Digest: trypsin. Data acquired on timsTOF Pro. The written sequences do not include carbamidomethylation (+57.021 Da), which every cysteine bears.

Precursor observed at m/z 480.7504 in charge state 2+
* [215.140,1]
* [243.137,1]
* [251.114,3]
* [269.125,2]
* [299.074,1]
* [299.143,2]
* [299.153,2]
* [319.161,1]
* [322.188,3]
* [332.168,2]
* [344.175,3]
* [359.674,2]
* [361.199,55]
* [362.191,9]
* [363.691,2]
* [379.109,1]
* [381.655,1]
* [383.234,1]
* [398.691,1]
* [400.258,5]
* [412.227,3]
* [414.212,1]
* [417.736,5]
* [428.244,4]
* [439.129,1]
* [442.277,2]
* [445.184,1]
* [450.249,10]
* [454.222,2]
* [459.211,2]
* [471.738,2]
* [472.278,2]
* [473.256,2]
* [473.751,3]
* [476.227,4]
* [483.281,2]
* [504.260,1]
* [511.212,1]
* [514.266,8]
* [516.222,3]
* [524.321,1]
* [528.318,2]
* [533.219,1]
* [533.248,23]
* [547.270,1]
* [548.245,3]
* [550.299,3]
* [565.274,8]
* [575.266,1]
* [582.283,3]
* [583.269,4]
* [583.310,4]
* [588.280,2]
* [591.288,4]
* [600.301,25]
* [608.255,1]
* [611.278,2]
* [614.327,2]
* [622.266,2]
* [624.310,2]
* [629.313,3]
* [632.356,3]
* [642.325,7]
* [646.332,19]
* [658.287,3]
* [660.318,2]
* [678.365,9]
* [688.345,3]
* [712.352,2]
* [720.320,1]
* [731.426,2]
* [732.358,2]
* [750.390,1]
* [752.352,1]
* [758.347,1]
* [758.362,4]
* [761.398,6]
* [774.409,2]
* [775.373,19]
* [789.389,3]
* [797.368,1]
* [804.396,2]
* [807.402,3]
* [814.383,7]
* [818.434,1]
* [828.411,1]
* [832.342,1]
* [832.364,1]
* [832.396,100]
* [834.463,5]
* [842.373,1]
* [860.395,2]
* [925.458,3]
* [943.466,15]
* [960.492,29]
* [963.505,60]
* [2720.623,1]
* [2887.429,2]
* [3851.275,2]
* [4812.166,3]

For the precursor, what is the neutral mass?
Subtract 1.00728 from the m/z and multiply the result by 2: 959.486 Da.

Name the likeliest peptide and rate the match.
KGEIGDWR - high, 99%

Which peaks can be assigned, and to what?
{"y2 +WR": 361.199, "y3 +D": 476.227, "y4 +G": 533.248, "y5 +I": 646.332, "y6 +E": 775.373, "y7 +G": 832.396, "b5^2": 243.137, "b6 +D": 600.301, "y2-17": 344.175, "y4-17": 516.222, "y6-17": 758.347, "y7-18": 814.383, "b6-18": 582.283, "b6-17": 583.269, "p": 960.492}

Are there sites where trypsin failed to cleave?
1: after K1.

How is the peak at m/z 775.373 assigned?
Ion: y6. m/z: 775.373. Corresponds to the last 6 residues (EIGDWR), charge 1+.

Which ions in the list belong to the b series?
b5 and b6.

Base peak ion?
That peak, m/z 832.396, is y7: the last 7 residues (GEIGDWR), charge 1+.